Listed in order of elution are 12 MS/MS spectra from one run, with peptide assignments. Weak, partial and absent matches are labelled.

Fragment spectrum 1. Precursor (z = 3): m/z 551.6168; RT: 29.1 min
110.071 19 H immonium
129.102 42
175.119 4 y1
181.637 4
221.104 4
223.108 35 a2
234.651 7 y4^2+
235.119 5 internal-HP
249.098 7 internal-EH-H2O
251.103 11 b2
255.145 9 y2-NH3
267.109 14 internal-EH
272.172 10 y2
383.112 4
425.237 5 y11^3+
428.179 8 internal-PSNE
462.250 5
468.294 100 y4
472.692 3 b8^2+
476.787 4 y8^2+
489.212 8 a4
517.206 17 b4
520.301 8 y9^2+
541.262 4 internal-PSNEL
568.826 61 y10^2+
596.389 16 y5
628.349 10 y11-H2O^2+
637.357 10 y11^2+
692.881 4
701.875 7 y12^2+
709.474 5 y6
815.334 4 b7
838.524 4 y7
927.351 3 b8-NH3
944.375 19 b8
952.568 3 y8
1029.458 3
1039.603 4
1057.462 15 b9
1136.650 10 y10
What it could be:
* SYEHPSNELKPVPR (near certain, 99%)
Precursor error: -2.0 ppm; Source protein: Aluminum induced protein with YGL and LRDR motifs (At3g22850, Q9LIL3); Position in protein: 199-212

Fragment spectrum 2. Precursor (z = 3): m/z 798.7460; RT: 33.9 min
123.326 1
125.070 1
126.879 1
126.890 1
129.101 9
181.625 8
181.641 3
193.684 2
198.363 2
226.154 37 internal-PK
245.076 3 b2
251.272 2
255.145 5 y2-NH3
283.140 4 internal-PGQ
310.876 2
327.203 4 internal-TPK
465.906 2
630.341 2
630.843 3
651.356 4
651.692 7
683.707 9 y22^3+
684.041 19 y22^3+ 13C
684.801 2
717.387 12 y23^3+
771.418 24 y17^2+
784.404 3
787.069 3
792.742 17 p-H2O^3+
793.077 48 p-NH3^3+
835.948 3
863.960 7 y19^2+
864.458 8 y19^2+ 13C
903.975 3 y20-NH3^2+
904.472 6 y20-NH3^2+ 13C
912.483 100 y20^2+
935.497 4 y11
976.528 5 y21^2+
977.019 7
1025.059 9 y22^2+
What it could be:
* EDTPKPGQPGQAPRPAGPGAAAAPR (very likely, 90%)
Precursor error: -1.6 ppm

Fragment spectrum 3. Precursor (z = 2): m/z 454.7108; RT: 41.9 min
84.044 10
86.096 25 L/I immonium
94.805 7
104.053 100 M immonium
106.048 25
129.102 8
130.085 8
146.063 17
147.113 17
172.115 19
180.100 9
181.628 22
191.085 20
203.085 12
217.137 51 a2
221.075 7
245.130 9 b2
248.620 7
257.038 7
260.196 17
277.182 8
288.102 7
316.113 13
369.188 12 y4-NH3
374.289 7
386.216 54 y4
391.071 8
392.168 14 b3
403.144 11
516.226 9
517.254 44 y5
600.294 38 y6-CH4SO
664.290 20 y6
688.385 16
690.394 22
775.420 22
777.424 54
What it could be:
* MLM[Oxidation]MPGGR (very likely, 90%)
Precursor error: -0.8 ppm

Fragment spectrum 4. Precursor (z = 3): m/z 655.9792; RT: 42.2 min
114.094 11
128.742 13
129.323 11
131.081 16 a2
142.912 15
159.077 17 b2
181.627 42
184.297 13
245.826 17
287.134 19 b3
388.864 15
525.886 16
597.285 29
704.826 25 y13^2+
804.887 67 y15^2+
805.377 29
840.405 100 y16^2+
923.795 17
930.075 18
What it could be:
* SAQASITRPSDSDSFSGPR (toss-up, 60%)

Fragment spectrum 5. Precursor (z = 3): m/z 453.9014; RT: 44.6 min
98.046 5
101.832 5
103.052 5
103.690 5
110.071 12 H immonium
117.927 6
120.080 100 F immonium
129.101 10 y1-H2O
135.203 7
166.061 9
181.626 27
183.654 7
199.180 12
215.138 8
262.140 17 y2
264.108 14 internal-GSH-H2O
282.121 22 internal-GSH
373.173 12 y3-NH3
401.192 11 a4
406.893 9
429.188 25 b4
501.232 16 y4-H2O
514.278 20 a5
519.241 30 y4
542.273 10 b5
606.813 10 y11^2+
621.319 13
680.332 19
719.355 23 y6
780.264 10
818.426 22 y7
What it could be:
* FGSHIVSIEQDK (near certain, 99%)
Precursor error: -0.5 ppm

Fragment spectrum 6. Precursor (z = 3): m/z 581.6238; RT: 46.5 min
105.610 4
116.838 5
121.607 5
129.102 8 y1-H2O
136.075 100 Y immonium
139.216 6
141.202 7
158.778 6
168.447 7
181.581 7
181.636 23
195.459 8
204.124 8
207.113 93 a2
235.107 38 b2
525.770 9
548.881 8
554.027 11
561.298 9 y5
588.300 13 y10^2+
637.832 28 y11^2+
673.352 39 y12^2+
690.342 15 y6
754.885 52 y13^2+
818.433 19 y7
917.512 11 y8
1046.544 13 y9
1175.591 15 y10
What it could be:
* AYYAVEEVKENATQK (near certain, 99%)
Precursor error: -1.6 ppm

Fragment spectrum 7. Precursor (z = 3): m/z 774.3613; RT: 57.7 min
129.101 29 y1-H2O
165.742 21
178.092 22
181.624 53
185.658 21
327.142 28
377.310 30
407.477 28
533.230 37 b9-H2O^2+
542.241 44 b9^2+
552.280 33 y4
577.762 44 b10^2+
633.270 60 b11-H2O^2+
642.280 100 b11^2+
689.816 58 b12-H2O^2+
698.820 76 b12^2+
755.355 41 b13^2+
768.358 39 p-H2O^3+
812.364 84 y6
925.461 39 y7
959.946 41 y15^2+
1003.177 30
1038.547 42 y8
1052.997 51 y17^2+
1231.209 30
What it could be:
* ESSVEEREHAELLMEYQNK (very likely, 90%)
Precursor error: -0.9 ppm

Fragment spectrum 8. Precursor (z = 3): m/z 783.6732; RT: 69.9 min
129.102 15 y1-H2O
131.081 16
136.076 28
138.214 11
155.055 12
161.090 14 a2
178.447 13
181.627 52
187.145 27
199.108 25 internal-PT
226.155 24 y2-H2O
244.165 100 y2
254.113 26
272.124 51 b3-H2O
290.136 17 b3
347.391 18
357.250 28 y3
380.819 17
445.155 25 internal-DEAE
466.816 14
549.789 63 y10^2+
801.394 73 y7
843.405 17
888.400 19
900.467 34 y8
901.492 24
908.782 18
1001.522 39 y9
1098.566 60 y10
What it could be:
* STTLDGDEDDDSPTVDEAELPK (very likely, 90%)
Precursor error: -2.1 ppm; Source protein: Protein decapping 5 (DCP5, Q9C658); Position in protein: 486-507

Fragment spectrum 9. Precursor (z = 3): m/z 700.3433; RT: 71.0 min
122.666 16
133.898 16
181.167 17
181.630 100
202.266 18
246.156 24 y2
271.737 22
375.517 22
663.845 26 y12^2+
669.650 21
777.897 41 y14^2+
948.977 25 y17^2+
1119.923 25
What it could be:
* AMDNLVEPNRDEALAVDAR (toss-up, 60%)

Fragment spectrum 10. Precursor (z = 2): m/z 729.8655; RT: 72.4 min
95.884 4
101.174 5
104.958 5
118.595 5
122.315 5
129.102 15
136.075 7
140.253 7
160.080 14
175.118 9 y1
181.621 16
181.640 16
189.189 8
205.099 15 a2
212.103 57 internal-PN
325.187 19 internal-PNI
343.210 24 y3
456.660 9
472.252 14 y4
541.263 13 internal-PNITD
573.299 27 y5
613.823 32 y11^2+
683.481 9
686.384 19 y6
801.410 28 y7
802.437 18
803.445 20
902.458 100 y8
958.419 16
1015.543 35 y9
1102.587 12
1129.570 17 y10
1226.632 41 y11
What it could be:
* MTPNITDITEPAR (near certain, 99%)
Precursor error: -1.4 ppm

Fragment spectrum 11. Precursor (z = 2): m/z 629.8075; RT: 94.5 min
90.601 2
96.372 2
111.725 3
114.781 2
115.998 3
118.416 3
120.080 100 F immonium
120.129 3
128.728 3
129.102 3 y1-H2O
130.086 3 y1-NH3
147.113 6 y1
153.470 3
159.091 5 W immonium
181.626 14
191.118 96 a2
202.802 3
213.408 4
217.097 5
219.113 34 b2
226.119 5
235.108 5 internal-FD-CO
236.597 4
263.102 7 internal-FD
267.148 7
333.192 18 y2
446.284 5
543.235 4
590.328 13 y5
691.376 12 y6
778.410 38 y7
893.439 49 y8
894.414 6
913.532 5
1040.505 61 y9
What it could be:
* AFFDSTGSLWK (near certain, 99%)
Precursor error: -2.0 ppm

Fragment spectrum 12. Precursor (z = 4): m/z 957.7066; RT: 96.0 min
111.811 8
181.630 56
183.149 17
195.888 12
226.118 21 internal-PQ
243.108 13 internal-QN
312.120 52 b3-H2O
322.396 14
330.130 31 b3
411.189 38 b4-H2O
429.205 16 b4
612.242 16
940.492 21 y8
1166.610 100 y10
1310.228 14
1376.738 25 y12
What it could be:
* [Acetyl]-ADTVEEPQLQNGAAPAESETEQNPIPEPQLQTEPK (toss-up, 60%)

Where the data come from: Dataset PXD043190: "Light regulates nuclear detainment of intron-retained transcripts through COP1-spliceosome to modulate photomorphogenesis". Sample species: Arabidopsis thaliana. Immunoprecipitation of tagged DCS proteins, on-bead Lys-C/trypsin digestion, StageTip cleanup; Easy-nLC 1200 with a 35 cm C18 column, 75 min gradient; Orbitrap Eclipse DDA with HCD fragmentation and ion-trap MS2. Proteolysis was carried out with trypsin. Ion dissociation was performed by HCD.